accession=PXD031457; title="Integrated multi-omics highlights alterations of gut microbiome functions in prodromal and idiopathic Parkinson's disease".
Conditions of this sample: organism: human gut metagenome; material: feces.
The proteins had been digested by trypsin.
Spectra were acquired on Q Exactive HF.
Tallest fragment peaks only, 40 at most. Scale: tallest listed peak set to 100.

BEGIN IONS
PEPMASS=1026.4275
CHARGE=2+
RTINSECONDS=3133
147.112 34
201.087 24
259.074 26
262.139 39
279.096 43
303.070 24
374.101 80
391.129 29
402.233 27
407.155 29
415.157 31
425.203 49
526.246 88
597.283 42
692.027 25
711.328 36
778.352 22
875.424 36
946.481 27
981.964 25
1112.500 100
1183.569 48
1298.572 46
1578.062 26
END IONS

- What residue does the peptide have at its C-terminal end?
  Lysine, symbol K.

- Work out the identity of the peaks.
  y1 +K: 147.11
y2 +D: 262.14
y3 +Y: 425.20
y4 +T: 526.25
y5 +A: 597.28
y6 +N: 711.33
y10: 1112.50
y11 +A: 1183.57
y12 +D: 1298.57
b2 +EA: 201.09
y14-H2O++: 778.35
internal YD: 279.10
internal DQM[+15.9949]: 391.13
internal YDQ: 407.16

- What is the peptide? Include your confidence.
  EAYDQM[+15.9949]DASSNLNATYDK
Certainty: almost certain
Competing matches: -

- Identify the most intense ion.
  The annotation at m/z 1112.500 is y10, which stands for the last 10 residues (SSNLNATYDK), charge 1+.

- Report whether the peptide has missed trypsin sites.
  Missed cleavages: none.